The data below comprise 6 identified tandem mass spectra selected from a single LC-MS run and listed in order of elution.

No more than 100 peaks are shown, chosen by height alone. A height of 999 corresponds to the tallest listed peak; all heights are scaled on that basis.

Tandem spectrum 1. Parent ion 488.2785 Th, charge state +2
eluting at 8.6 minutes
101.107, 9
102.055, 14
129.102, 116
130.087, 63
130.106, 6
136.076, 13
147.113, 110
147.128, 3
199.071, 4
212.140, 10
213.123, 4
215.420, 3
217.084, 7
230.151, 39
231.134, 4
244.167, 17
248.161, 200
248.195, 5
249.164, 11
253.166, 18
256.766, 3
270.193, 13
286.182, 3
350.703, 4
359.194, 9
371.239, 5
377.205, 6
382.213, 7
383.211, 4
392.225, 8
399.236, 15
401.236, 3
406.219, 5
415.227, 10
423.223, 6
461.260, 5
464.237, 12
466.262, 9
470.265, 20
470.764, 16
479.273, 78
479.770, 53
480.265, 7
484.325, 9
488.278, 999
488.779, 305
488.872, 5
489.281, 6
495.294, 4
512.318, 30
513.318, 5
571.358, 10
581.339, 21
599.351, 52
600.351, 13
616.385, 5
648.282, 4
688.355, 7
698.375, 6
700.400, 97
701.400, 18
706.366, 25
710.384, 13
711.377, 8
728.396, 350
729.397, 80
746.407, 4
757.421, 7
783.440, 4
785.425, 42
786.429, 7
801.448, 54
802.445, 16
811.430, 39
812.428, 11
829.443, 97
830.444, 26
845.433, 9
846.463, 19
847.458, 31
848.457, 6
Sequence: LRELSETK 99%
Theoretical neutral mass: 974.5397 Da
Share of listed intensity explained: 92%
Bonds covered: 6 of 7
Taxon: Methanococcus maripaludis
Labelled peaks: imm. K at 101.107, imm. E at 102.055, y1-H2O at 129.102, y1-NH3 at 130.087, y1-H2O+i at 130.106, y1 at 147.113, internal-SE-H2O at 199.071, internal-SE at 217.084, y2-H2O at 230.151, y2-NH3 at 231.134, y2 at 248.161, y2+i at 249.164, b2-NH3 at 253.166, b2 at 270.193, y3-H2O at 359.194, a3 at 371.239, y3 at 377.205, b3-NH3 at 382.213, b3 at 399.236, b7-H2O²⁺ at 406.219, b7²⁺ at 415.227, y7-NH3²⁺ at 423.223, y4 at 464.237, p-H2O²⁺ at 479.273, p-H2O²⁺+i at 479.770, a4 at 484.325, p²⁺ at 488.278, p²⁺+i at 488.779, p²⁺+2i at 489.281, b4-NH3 at 495.294, b4 at 512.318, b4+i at 513.318, a5 at 571.358, b5-H2O at 581.339, b5 at 599.351, b5+i at 600.351, y6-H2O at 688.355, a6 at 700.400, a6+i at 701.400, y6 at 706.366, b6-H2O at 710.384, b6 at 728.396, b6+i at 729.397, a7 at 801.448, a7+i at 802.445, b7-H2O at 811.430, b7-H2O+i at 812.428, b7 at 829.443, b7+i at 830.444, y7-NH3 at 845.433

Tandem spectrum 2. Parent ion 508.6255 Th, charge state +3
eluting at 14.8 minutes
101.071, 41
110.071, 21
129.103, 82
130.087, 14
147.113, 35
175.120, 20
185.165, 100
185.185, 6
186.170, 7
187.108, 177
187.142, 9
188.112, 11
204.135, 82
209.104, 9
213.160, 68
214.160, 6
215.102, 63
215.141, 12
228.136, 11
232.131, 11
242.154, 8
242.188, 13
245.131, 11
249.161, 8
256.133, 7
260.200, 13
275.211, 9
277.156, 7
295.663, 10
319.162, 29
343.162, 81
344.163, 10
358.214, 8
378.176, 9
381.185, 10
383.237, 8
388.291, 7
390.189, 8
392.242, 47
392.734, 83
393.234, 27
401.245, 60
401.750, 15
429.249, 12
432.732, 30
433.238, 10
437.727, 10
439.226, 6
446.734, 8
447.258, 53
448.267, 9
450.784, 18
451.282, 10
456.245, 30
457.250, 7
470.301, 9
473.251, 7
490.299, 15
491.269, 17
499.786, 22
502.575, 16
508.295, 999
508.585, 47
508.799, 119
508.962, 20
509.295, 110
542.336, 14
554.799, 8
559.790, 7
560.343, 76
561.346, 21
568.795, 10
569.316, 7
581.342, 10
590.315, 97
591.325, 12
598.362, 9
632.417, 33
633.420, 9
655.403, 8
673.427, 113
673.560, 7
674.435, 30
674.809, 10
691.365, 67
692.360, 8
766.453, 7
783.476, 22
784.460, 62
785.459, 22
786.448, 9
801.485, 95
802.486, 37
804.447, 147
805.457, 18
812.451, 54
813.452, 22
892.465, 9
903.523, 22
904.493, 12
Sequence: HAEKPESIPFIKK 90%
Theoretical neutral mass: 1522.8508 Da
Share of listed intensity explained: 7%
Bonds covered: 6 of 12
Taxon: Methanococcus maripaludis
Labelled peaks: imm. H at 110.071, y1-H2O at 129.103, y1-NH3 at 130.087, y1 at 147.113, b2 at 209.104, y2 at 275.211, b7-H2O²⁺ at 381.185, y3 at 388.291, b7²⁺ at 390.189, b8-H2O²⁺ at 437.727, b8²⁺ at 446.734, b10-H2O²⁺ at 559.790, b10²⁺ at 568.795, y5 at 632.417, y5+i at 633.420, b8 at 892.465

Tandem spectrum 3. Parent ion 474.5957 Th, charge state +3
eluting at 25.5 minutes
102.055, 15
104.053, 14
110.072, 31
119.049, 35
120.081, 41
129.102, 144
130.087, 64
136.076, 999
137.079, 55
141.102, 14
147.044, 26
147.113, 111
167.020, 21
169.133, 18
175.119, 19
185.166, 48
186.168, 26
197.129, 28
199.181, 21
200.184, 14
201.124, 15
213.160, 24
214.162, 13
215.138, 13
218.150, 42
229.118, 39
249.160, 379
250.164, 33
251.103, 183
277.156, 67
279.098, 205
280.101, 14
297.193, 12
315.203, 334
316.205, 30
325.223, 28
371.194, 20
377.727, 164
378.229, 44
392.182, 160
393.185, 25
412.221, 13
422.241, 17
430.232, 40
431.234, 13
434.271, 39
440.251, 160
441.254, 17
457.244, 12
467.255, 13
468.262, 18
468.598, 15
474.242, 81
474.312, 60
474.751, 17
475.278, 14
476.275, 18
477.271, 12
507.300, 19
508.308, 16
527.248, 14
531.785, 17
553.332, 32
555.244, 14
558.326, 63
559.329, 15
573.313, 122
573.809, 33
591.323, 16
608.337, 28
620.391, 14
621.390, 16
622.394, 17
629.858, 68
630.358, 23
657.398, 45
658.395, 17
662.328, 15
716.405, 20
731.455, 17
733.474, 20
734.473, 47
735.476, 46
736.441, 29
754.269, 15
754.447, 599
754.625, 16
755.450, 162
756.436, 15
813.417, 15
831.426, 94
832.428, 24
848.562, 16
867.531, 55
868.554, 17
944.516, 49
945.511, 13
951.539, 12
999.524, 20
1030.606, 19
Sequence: YLDYLPVKDPAK 99%
Theoretical neutral mass: 1420.7602 Da
Share of listed intensity explained: 78%
Bonds covered: 11 of 11
Taxon: Methanococcus maripaludis
Labelled peaks: y1-H2O at 129.102, y1-NH3 at 130.087, imm. Y at 136.076, imm. Y+i at 137.079, y1 at 147.113, internal-PV-CO at 169.133, internal-PV at 197.129, y2-NH3 at 201.124, y2 at 218.150, internal-LD at 229.118, a2 at 249.160, a2+i at 250.164, internal-DY-CO at 251.103, b2 at 277.156, internal-DY at 279.098, internal-DY+i at 280.101, y3-H2O at 297.193, y3 at 315.203, y3+i at 316.205, internal-PVK at 325.223, y7²⁺ at 377.727, y7²⁺+i at 378.229, b3 at 392.182, b3+i at 393.185, y4-H2O at 412.221, y4 at 430.232, y4+i at 431.234, y8²⁺ at 434.271, internal-PVKD at 440.251, internal-PVKD+i at 441.254, a4 at 527.248, b4 at 555.244, y5 at 558.326, y5+i at 559.329, y10²⁺ at 573.313, internal-PVKDPA at 608.337, y11²⁺ at 629.858, y11²⁺+i at 630.358, y6 at 657.398, y7-H2O at 736.441, y7 at 754.447, y7+i at 755.450, y8 at 867.531, y9 at 1030.606

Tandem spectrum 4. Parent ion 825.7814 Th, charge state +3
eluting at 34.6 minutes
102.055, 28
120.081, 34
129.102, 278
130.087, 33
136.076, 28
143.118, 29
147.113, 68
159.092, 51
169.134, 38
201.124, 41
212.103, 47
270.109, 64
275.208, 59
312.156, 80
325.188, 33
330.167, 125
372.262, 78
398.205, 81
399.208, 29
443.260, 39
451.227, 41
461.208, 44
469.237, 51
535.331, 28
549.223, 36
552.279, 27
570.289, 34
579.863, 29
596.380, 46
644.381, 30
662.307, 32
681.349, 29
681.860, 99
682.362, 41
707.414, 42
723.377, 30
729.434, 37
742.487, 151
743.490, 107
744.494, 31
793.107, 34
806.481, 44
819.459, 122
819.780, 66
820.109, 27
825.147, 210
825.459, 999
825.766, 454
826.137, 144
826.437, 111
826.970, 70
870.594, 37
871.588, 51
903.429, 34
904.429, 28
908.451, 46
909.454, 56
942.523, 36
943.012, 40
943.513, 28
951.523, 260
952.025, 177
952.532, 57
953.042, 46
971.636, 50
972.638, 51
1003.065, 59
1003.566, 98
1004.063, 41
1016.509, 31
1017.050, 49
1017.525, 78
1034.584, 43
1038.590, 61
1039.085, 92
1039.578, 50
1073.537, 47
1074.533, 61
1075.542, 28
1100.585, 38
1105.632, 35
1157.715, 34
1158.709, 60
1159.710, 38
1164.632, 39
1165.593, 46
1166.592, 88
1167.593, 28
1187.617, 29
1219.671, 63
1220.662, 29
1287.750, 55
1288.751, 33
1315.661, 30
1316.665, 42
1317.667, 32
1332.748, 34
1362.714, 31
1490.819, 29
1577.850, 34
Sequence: ISELMPNLSGTINAEVVTAYPKK 99%
Theoretical neutral mass: 2474.3091 Da
Share of listed intensity explained: 29%
Bonds covered: 16 of 22
Taxon: Methanococcus maripaludis
Labelled peaks: imm. E at 102.055, y1-H2O at 129.102, y1-NH3 at 130.087, imm. Y at 136.076, y1 at 147.113, b2 at 201.124, y2 at 275.208, b3-H2O at 312.156, internal-PNL at 325.188, b3 at 330.167, y3 at 372.262, internal-SELM at 461.208, y4 at 535.331, internal-PNLSGT at 570.289, y6 at 707.414, y7 at 806.481, p-H2O³⁺ at 819.780, p-H2O³⁺+i at 820.109, y18-H2O²⁺ at 942.523, y18-NH3²⁺ at 943.012, y18-NH3²⁺+i at 943.513, y18²⁺ at 951.523, y18²⁺+i at 952.025, y18²⁺+2i at 952.532, y19²⁺ at 1017.050, y9 at 1034.584, y10 at 1105.632, y11 at 1219.671, y12 at 1332.748, y14 at 1490.819, y15 at 1577.850

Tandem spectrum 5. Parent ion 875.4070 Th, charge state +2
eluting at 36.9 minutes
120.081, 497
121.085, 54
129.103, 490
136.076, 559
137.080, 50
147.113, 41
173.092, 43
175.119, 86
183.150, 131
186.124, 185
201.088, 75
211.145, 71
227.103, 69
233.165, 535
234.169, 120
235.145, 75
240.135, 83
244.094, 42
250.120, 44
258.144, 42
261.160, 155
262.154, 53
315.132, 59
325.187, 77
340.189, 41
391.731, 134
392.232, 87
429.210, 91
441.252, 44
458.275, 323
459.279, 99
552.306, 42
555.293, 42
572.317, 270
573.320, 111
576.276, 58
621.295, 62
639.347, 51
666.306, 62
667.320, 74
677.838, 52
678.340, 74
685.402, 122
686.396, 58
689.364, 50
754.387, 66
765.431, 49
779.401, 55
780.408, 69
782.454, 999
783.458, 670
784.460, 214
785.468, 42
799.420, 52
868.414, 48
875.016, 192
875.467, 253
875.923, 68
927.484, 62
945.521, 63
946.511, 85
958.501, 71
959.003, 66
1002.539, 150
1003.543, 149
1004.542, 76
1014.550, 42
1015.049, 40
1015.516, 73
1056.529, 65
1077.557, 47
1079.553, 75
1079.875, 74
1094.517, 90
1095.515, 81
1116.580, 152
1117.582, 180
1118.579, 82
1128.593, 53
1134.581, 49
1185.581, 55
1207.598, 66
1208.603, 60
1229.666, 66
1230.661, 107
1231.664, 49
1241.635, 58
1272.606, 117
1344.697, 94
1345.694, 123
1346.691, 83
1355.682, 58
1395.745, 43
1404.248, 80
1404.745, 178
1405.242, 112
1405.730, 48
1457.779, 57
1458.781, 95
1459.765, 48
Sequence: AENYSEEFLDLYEK 90%
Theoretical neutral mass: 1748.7781 Da
Share of listed intensity explained: 19%
Bonds covered: 8 of 13
Taxon: Methanococcus maripaludis
Labelled peaks: imm. F at 120.081, imm. F+i at 121.085, y1-H2O at 129.103, imm. Y at 136.076, imm. Y+i at 137.080, y1 at 147.113, a2 at 173.092, b2 at 201.088, y2-H2O at 258.144, b3 at 315.132, y4 at 552.306, y7 at 927.484, y8 at 1056.529, y9 at 1185.581, y10 at 1272.606
Likely co-fragmented peptide: IFNGAGKPLDGGPEIIAEEKLDINGYPLNPVSR/4 at m/z 874.21, with y1 at 175.119, b2 at 261.160, y2 at 262.154, y4 at 458.275, y5 at 572.317, y6 at 685.402, y7 at 782.454, y8 at 945.521, y9 at 1002.539, y10 at 1116.580, y11 at 1229.666, y12 at 1344.697, y13 at 1457.779

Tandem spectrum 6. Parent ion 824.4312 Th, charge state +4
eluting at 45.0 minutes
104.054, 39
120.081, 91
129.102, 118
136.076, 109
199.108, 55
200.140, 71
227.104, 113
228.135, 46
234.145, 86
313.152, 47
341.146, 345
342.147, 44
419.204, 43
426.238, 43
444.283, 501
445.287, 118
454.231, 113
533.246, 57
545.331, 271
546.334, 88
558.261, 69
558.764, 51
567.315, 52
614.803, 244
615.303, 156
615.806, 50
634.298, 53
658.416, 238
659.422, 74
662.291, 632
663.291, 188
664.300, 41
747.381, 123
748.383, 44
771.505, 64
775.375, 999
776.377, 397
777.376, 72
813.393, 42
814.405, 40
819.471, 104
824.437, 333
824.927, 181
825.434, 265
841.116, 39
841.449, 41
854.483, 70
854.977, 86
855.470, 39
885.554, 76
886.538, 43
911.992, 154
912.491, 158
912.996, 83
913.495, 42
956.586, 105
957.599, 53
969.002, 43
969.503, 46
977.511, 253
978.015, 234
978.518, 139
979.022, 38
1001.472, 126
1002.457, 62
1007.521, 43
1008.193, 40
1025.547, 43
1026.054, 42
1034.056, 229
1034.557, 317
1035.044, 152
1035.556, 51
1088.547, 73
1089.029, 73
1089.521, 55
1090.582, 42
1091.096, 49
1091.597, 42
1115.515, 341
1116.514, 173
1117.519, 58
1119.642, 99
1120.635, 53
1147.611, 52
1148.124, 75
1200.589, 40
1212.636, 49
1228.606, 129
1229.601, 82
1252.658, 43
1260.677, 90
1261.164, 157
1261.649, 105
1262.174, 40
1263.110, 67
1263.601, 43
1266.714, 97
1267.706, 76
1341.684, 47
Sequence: RFDNEIPENILMDANQKFYANLITPLSK 99%
Theoretical neutral mass: 3293.6754 Da
Share of listed intensity explained: 78%
Bonds covered: 19 of 27
Labelled peaks: imm. M at 104.054, imm. F at 120.081, y1-H2O at 129.102, imm. Y at 136.076, internal-TP at 199.108, internal-NI-CO at 200.140, internal-PE at 227.104, internal-NI at 228.135, y2 at 234.145, internal-PEN at 341.146, internal-PEN+i at 342.147, b3 at 419.204, y4 at 444.283, y4+i at 445.287, internal-NEIP at 454.231, b4 at 533.246, y5 at 545.331, y5+i at 546.334, b9²⁺ at 558.261, b9²⁺+i at 558.764, internal-PENIL at 567.315, b10²⁺ at 614.803, b10²⁺+i at 615.303, b10²⁺+2i at 615.806, a5 at 634.298, y6 at 658.416, y6+i at 659.422, b5 at 662.291, b5+i at 663.291, b5+2i at 664.300, a6 at 747.381, a6+i at 748.383, y7 at 771.505, b6 at 775.375, b6+i at 776.377, b6+2i at 777.376, y15²⁺ at 854.483, y15²⁺+i at 854.977, y8 at 885.554, y16²⁺ at 911.992, y16²⁺+i at 912.491, y16²⁺+2i at 912.996, y16²⁺+3i at 913.495, y9 at 956.586, y17-NH3²⁺ at 969.002, y17-NH3²⁺+i at 969.503, y17²⁺ at 977.511, y17²⁺+i at 978.015, y17²⁺+2i at 978.518, y17²⁺+3i at 979.022, b8 at 1001.472, y18-NH3²⁺ at 1025.547, y18-NH3²⁺+i at 1026.054, y18²⁺ at 1034.056, y18²⁺+i at 1034.557, b9 at 1115.515, b9+i at 1116.514, b9+2i at 1117.519, y10 at 1119.642, y10+i at 1120.635, y20²⁺ at 1147.611, b10 at 1228.606, b10+i at 1229.601, y22²⁺ at 1260.677, y11 at 1266.714, b11 at 1341.684

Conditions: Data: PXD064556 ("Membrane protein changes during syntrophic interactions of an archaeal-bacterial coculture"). Species in the dataset: Nitratidesulfovibrio vulgaris str. Hildenborough and Methanococcus maripaludis S2. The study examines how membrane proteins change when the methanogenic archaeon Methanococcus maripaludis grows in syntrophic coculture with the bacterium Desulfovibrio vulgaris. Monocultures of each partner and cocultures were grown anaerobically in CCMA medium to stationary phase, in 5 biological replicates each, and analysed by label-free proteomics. Conditions of this sample: treatment: monoculture; material: whole cells; medium: CCMA medium, anaerobic, 37 °C; time: stationary phase. The digesting enzyme was trypsin. Tandem mass spectra were obtained on Orbitrap Exploris 480 by means of HCD fragmentation.